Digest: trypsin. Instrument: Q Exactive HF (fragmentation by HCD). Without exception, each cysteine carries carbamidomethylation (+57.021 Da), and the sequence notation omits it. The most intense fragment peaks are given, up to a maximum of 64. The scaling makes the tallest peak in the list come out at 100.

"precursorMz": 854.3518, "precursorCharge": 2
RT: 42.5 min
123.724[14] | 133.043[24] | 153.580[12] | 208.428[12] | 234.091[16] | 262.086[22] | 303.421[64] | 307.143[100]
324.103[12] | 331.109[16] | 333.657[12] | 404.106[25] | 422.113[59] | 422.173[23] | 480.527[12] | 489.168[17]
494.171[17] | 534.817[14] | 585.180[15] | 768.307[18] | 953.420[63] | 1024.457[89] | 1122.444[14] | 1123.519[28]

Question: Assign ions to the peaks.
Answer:
  307.143 y2 +CK
  422.173 y3 +D
  768.307 y6 +SCV
  953.420 y8 +GK
  1024.457 y9 +A
  1123.519 y10 +V
  262.086 b2 +CT
  422.113 b3 +C
  585.180 b4 +Y
  404.106 b3-H2O
  133.043 a1
  234.091 a2
  324.103 internal-CY

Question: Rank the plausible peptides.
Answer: CTCYVAGKSCVDCK
Confidence: very strong

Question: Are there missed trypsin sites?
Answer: 1, on the C-terminal side of K8.

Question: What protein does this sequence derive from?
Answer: Msl-2, isoform A (Dvir\msl-2, B4LSG7), residues 541 to 554 (other genes whose proteins hold it: 1).

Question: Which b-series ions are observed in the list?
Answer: b2, b3 and b4.

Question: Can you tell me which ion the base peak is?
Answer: m/z 307.143, ion y2, the last 2 residues (CK), charge 1+.